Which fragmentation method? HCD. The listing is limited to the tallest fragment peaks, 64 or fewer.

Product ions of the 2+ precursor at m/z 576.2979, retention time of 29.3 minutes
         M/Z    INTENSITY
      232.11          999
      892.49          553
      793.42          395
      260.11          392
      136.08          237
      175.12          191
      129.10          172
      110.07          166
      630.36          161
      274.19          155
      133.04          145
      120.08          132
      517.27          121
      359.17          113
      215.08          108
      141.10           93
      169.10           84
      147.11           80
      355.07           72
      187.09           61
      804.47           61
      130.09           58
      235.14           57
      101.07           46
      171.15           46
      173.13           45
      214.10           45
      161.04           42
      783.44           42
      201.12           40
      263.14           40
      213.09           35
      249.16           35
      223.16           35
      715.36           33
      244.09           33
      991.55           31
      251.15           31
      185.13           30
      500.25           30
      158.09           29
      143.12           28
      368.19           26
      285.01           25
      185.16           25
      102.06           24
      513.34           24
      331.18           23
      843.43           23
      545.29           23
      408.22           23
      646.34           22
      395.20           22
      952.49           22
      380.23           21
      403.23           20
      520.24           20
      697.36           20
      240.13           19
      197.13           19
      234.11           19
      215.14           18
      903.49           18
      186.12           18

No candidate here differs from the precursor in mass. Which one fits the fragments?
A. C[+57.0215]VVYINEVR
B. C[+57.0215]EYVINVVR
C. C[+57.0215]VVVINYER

The answer is A. In terms of matched b and y ions, the counts are 10 for A, 3 for B and 6 for C.

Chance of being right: 99%
What each peak is: y1 175.12, y2 274.19, y3 403.23, y4 517.27, y5 630.36, y6 793.42, y7 892.49, y8 991.55, b2 260.11, b3 359.17, y1-NH3 158.09, y4-NH3 500.25, a1 133.04, a2 232.11, a3 331.18, internal VY-CO 235.14, internal NE 244.09, internal VY 263.14, internal YINE 520.24, Imm-E 102.06, Imm-Y 136.08